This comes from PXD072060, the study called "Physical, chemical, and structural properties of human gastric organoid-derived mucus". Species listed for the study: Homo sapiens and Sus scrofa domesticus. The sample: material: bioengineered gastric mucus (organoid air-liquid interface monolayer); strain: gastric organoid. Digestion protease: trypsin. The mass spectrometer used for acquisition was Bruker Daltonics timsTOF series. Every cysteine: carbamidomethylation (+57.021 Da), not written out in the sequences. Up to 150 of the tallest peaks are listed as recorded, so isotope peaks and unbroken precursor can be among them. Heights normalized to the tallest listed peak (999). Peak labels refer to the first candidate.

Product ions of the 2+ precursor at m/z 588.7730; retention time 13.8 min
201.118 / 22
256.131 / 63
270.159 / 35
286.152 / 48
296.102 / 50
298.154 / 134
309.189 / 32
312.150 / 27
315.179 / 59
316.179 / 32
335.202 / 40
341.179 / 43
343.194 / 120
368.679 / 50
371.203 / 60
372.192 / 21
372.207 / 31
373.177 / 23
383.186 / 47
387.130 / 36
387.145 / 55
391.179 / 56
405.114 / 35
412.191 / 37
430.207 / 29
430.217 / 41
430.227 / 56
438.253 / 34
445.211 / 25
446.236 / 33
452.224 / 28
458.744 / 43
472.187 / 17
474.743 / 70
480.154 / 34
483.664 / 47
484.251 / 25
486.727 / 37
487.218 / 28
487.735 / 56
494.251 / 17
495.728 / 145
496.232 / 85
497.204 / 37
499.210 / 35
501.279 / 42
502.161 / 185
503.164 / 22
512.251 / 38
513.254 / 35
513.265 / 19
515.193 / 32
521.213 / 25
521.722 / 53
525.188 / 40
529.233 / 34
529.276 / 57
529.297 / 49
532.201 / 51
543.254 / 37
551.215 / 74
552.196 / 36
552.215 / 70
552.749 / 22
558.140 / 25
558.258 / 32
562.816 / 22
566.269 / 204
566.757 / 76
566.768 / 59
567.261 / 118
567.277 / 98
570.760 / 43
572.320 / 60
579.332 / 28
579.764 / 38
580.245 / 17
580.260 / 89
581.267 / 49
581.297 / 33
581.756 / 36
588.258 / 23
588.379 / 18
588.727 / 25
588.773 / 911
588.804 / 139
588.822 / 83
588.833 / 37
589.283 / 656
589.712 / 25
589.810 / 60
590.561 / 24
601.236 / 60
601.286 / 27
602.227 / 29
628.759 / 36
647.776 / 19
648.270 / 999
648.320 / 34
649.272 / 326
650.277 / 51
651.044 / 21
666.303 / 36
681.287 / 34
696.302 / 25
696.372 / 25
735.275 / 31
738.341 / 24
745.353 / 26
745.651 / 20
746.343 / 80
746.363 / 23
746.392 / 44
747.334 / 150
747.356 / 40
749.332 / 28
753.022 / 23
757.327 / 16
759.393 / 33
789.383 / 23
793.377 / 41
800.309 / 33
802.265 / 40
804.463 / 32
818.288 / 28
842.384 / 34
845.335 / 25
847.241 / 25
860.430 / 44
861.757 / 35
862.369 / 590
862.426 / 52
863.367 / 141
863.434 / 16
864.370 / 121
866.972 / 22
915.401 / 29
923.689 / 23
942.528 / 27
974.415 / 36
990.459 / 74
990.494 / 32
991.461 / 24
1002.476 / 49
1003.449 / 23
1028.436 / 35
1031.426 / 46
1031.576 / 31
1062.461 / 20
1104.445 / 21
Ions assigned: 391.179 -> y(3); 551.215 -> y(4); 648.270 -> y(5); 747.334 -> y(6); 862.369 -> y(7); 990.459 -> y(8); 495.728 -> y(8)^2+; 315.179 -> b(2); 430.207 -> b(3); 529.276 -> b(4); 915.401 -> b(7); 373.177 -> y(3)-18; 845.335 -> y(7)-17; 486.727 -> y(8)-18^2+; 487.218 -> y(8)-17^2+; 298.154 -> b(2)-17; 412.191 -> b(3)-18; 512.251 -> b(4)-17; 501.279 -> a(4); 579.764 -> prec-18^2+; 580.260 -> prec-17^2+; 588.773 -> prec^2+; 343.194 -> KDV internal; 387.130 -> PCE internal; 472.187 -> DVPC internal; 502.161 -> PCED internal; 496.232 -> y(8)^2+ 13C; 503.164 -> PCED internal 13C; 649.272 -> y(5) 13C; 650.277 -> y(5) 13C2; 863.367 -> y(7) 13C; 864.370 -> y(7) 13C2; 991.461 -> y(8) 13C
First choice: WKDVPCEDK
Match probability: 99%
Runners-up: none close
Chemical formula: C51H77N13O17S; Monoisotopic mass: 1175.5281 Da; Explained intensity: 48%; Bond coverage: 7 of 8; From protein: Lithostathine-1-alpha (REG1A, P05451); Precursor neutral mass: 1175.531 Da